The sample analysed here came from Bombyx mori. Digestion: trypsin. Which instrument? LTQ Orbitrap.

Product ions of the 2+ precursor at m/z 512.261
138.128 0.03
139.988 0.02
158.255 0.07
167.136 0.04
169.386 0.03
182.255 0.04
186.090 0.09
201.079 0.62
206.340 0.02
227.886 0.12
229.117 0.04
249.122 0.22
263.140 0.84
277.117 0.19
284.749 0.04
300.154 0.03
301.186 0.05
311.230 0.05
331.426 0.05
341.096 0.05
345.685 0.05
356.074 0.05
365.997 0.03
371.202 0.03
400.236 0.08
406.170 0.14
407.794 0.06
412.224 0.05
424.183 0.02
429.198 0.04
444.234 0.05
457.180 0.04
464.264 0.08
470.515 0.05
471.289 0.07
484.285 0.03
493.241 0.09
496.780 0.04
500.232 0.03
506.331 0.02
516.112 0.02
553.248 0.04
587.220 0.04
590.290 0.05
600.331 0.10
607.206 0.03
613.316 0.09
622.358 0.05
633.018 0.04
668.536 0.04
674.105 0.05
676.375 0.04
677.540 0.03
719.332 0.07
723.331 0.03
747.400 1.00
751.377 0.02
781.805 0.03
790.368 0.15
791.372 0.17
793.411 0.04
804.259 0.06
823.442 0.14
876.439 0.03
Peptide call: FQ(deam)FEGIGPK (prob. 98%)
Molecular formula: C49H70N10O14
Calculated mass: 1022.5073 Da
Share of listed intensity explained: 31%
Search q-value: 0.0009
Source protein: Vitellogenin domain-containing protein (101743290, A0A8R2M810)
Measured neutral mass: 1022.507 Da
Ions assigned: y3 +GPK (301.186) | y5 +GI (471.289) | y6 +E (600.331) | y7 +F (747.400) | y8 +Q(deam) (876.439) | b2 +FQ(deam) (277.117) | b3 +F (424.183) | b6 +EGI (723.331) | b3-18 (406.170) | a2 (249.122) | int EGI (300.154)